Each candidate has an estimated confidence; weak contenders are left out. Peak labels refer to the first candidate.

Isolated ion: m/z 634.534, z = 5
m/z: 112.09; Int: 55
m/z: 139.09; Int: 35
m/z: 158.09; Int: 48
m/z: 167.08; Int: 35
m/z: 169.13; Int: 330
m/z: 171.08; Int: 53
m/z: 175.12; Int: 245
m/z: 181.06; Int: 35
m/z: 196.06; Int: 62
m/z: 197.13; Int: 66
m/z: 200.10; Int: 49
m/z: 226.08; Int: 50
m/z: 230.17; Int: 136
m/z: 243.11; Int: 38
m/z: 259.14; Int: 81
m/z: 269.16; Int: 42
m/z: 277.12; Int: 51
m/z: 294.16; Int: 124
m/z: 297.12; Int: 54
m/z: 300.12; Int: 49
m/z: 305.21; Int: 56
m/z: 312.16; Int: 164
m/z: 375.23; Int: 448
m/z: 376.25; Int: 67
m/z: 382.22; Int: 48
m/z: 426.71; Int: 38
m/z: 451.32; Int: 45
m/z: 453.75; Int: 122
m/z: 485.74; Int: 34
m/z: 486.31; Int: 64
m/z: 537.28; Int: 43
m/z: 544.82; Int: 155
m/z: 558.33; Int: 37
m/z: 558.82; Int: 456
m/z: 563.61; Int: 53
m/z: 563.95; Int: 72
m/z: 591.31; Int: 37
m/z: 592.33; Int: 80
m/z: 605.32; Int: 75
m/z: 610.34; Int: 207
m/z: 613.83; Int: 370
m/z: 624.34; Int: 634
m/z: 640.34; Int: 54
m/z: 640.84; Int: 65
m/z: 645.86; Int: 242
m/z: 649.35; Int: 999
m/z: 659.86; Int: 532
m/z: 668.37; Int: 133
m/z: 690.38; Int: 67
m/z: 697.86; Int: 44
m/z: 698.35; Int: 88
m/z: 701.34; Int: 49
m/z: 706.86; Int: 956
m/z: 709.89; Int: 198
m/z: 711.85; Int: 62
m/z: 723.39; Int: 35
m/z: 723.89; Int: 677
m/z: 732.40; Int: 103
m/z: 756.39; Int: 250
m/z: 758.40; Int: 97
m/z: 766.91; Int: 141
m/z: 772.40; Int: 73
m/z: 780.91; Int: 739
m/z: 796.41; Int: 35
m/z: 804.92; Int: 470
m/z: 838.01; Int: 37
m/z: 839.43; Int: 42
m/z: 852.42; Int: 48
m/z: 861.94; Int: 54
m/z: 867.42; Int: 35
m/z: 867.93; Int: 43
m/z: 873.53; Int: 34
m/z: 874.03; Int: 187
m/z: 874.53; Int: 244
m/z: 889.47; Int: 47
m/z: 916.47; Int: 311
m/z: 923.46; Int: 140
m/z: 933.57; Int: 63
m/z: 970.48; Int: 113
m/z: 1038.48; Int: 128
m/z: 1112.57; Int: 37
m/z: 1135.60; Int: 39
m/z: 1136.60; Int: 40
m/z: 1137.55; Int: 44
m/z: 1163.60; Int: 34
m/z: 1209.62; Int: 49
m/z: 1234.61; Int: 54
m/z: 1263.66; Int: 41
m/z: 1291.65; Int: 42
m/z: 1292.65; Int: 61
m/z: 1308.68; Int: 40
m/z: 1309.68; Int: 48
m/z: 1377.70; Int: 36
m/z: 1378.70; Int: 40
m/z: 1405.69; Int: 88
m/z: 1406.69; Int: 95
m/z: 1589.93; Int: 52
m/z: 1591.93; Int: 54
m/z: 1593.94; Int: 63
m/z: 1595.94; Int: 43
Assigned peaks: y1 +R at 175.12; y3 +VT at 375.23; y5 +TD at 591.31; y6 +V at 690.38; y8 +PE at 916.47; y11(2+) +PGR at 613.83; y12(2+) +A at 649.35; y13(2+) +D at 706.86; y14(2+) +V at 756.39; y15(2+) +P at 804.92; y16(2+) +N at 861.94; b1 +(+304.21)-A at 376.25; b3 +SE at 592.33; b6(2+) +ASR at 453.75; b8(2+) +PI at 558.82; b9(2+) +M at 624.34; b10(2+) +A at 659.86; b11(2+) +Q at 723.89; b12(2+) +N at 780.91; y1-NH3 at 158.09; y2-NH3 at 259.14; y10-NH3 at 1112.57; y11-NH3 at 1209.62; y11-NH3(2+) at 605.32; y12-H2O(2+) at 640.34; y12-NH3(2+) at 640.84; y13-H2O(2+) at 697.86; y13-NH3(2+) at 698.35; b6-NH3 at 889.47; b12-NH3(2+) at 772.40; PV-CO internal at 169.13; PV internal at 197.13; AQ internal at 200.10; QN internal at 243.11; PVD internal at 312.16; APGR internal at 382.22; immonium R-NH3 at 112.09; tag ion at 305.21
Candidate sequences:
- (+304.21)-ASEASRPIMAQNPVDAPGRPEVTDVTR (0.99)
Molecular formula: C127[13C]7H223N39[15N]2O45S
Theoretical neutral mass: 3167.6318 Da
Cleavages seen: 17 of 26
Protein: Titin (TTN, Q8WZ42)
Neutral mass: 3167.634 Da
Order not shown by the fragments: S2-E3, A4-R6, P7-I8, P17-R19, P20-E21, T23-D24, V25-T26

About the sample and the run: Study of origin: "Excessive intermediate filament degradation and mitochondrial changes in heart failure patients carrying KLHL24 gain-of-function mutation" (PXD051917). The sample was taken from Homo sapiens. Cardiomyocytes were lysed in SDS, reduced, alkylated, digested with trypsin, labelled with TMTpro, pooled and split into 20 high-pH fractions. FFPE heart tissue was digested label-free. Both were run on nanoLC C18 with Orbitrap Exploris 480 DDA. Protease: trypsin. For these measurements the instrument was Orbitrap Exploris 480 and fragmentation was done by HCD.